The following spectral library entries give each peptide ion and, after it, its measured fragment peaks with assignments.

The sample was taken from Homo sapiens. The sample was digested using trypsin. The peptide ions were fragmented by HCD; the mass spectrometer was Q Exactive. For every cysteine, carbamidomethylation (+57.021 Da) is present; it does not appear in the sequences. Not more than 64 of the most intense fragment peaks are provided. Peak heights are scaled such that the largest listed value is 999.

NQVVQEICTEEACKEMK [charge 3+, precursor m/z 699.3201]
101.071; 128 "Imm-Q" / 102.055; 86 "Imm-E" / 110.071; 194
115.050; 116 / 117.102; 67 / 120.081; 154
129.102; 267 "y1-H2O+" / 130.086; 148 "y1-NH3+" / 132.077; 572
133.043; 160 "Imm-C(cam)" / 136.075; 156 / 147.112; 228 "y1+"
166.061; 71 / 171.149; 101 "VV-CO internal" / 173.092; 58
184.071; 78 / 199.144; 57 "VV internal" / 209.055; 158
211.107; 66 / 215.113; 60 "a2+" / 226.082; 453 "b2-NH3+"
228.134; 254 "QV internal" / 237.134; 142 / 243.108; 999 "b2+"
258.108; 202 "QE internal" / 266.113; 66 / 278.153; 160 "y2+"
280.129; 86 / 297.155; 68 / 307.139; 67
308.123; 86 / 325.150; 135 "b3-NH3+" / 327.202; 97 "QVV internal"
342.177; 418 "b3+" / 357.176; 267 "VQE internal" / 371.192; 86 "QEI internal"
389.183; 70 "y3-H2O+" / 394.716; 55 / 407.193; 84 "y3+"
456.245; 131 "VVQE internal" / 470.260; 67 "VQEI internal" / 535.290; 72 "y4+"
643.263; 148 "y10++" / 695.319; 123 "y5+" / 757.347; 130
764.325; 129 "y12++" / 766.356; 192 "y6+" / 777.054; 65
810.841; 67 / 819.349; 189 "y13-H2O++" / 819.845; 432 "y13-NH3++"
828.355; 220 "y13++" / 829.460; 76 / 877.890; 300 "y14++"
895.397; 187 "y7+" / 927.424; 142 "y15++" / 1000.431; 103
1024.441; 202 "y8+" / 1121.489; 71 / 1125.489; 320 "y9+"
1268.498; 59 "y10-NH3+" / 1285.519; 527 "y10+" / 1398.604; 174 "y11+"
1527.645; 189 "y12+"
Match confidence: very strong

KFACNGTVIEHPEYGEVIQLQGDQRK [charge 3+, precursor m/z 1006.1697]
110.071; 432 "Imm-H" / 111.794; 134 / 111.831; 204
111.868; 178 / 129.102; 881 "y1-H2O+" / 227.102; 98 "PE internal"
276.171; 167 "b2+" / 303.177; 101 / 303.881; 113
347.209; 145 "b3+" / 431.272; 923 "y3+" / 576.228; 97 "PEYGE internal"
603.320; 296 "y5+" / 629.304; 337 "b11++" / 675.298; 100 "PEYGEV internal"
731.378; 366 "y6+" / 742.352; 367 "b13++" / 767.404; 109 "y13++"
809.884; 126 / 823.885; 194 "b14++" / 824.384; 236 "b14++ isotope"
844.463; 412 "y7+" / 852.899; 130 / 878.416; 190 "b8+"
880.451; 999 "y15++" / 916.914; 413 "b16++" / 926.465; 94
939.976; 160 "y16-H2O++" / 948.976; 199 "y16++" / 952.455; 128
957.799; 148 / 963.471; 225 "y25+++" / 963.804; 463 "y25+++ isotope"
966.449; 322 "b17++" / 972.520; 587 "y8+" / 991.500; 282 "b9+"
995.153; 96 / 1000.163; 254 "parent-H2O+++" / 1000.494; 762 "parent-NH3+++"
1013.505; 145 "y17++" / 1022.995; 194 "b18++" / 1070.042; 182 "y18++"
1085.604; 555 "y9+" / 1087.019; 213 "b19++" / 1103.522; 96 "b10-NH3+"
1119.575; 120 "y19++" / 1120.543; 611 "b10+" / 1143.560; 102 "b20++"
1184.675; 275 "y10+" / 1198.603; 206 "y21++" / 1229.614; 140 "a11+"
1240.583; 131 "b11-NH3+" / 1255.628; 181 "y22++" / 1256.138; 345 "y22++ isotope"
1257.601; 880 "b11+" / 1293.617; 195 "b23++" / 1313.721; 142 "y11+"
1335.652; 219 "y23++" / 1362.664; 147 "y24-NH3++" / 1370.739; 421 "y12+"
1371.166; 568 "y24++" / 1444.699; 340 "y25++" / 1533.796; 303 "y13+"
1759.895; 674 "y15+"
Match confidence: very strong

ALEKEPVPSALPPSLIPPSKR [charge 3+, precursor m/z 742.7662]
101.071; 23 / 110.071; 45 / 120.081; 58
121.292; 23 / 129.102; 103 / 136.076; 52
147.112; 28 / 157.133; 48 "a2+" / 167.081; 40 "PS-H2O internal"
173.128; 33 "SL-CO internal" / 175.119; 82 "y1+" / 185.091; 30 "PS internal"
185.128; 58 "b2+" / 197.128; 29 "PV internal" / 201.123; 33 "SL internal"
238.118; 63 "PSA-H2O internal" / 240.134; 35 / 251.150; 33
256.129; 55 "PSA internal" / 282.144; 27 "PPS internal" / 292.679; 39 "y5++"
298.176; 35 "PSL internal" / 341.219; 29 / 369.213; 37 "PSAL internal"
377.218; 26 / 395.228; 64 "LPPS internal" / 410.240; 29 "PPSK internal"
454.266; 31 "KEPV internal" / 467.256; 32 "b9-H2O++" / 480.317; 28
487.298; 27 "y4+" / 488.776; 23 / 497.806; 96 "y9++"
502.773; 58 "b10-H2O++" / 508.313; 107 "PPSLI internal" / 511.779; 23 "b10++"
537.330; 23 "y10-H2O++" / 546.331; 999 "y10++" / 567.324; 24 "y5-NH3+"
571.308; 73 "b5+" / 584.350; 430 "y5+" / 642.845; 27
697.437; 61 "y6+" / 767.429; 228 "b7+" / 780.327; 47
789.892; 65 / 822.471; 38 / 826.430; 23
869.764; 50 / 893.409; 39 / 897.550; 80 "y8+"
899.446; 35 / 933.504; 34 "b9-H2O+" / 939.514; 74
951.512; 51 "b9+" / 959.492; 25 / 980.935; 30
992.481; 29 / 994.603; 384 "y9+" / 1022.550; 172 "b10+"
1091.654; 524 "y10+" / 1107.636; 44 "a11+" / 1117.629; 34 "b11-H2O+"
1135.633; 286 "b11+"
Match confidence: very strong

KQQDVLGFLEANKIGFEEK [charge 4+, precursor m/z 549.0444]
101.071; 197 "Imm-Q" / 102.055; 236 "Imm-E" / 110.071; 80
120.081; 999 "b2-H2O++" / 129.066; 61 / 129.102; 517 "y1-H2O+"
130.086; 96 "y1-NH3+" / 136.076; 69 / 143.118; 77 "LG-CO internal"
147.113; 179 "y1+" / 159.092; 82 / 171.113; 67 "LG internal"
177.102; 224 "GF-CO internal" / 183.113; 62 / 201.123; 59
205.097; 165 "GF internal" / 207.113; 186 / 215.139; 100 "LE-CO internal"
226.118; 76 / 228.134; 115 / 233.164; 132
235.108; 69 / 240.098; 111 / 240.134; 84 "b2-NH3+"
243.134; 140 "LE internal" / 258.108; 84 / 258.145; 130 "y2-H2O+"
276.155; 143 "y2+" / 286.164; 135 / 318.181; 152 "LGF internal"
365.145; 102 / 371.684; 117 / 385.218; 66 "b3+"
387.186; 57 "y3-H2O+" / 436.183; 78 / 454.238; 60
482.234; 62 "b4-H2O+" / 496.239; 58 / 500.245; 467 "b4+"
514.250; 521 / 518.277; 135 "y9++" / 573.792; 177 "y10-H2O++"
581.304; 59 "b5-H2O+" / 582.286; 107 "b5-NH3+" / 582.798; 269 "y10++"
592.345; 73 / 599.314; 722 "b5+" / 609.286; 380 "y5+"
613.318; 571 / 639.339; 314 "y11++" / 712.398; 61 "b6+"
712.874; 98 "y12++" / 722.371; 258 "y6+" / 741.383; 505 "y13++"
742.359; 429 / 759.386; 89 / 769.418; 195 "b7+"
797.926; 61 "y14++" / 850.464; 102 "y7+" / 870.419; 312
916.486; 105 "b8+" / 964.508; 165 "y8+" / 1035.544; 245 "y9+"
1164.589; 173 "y10+"
Match confidence: very strong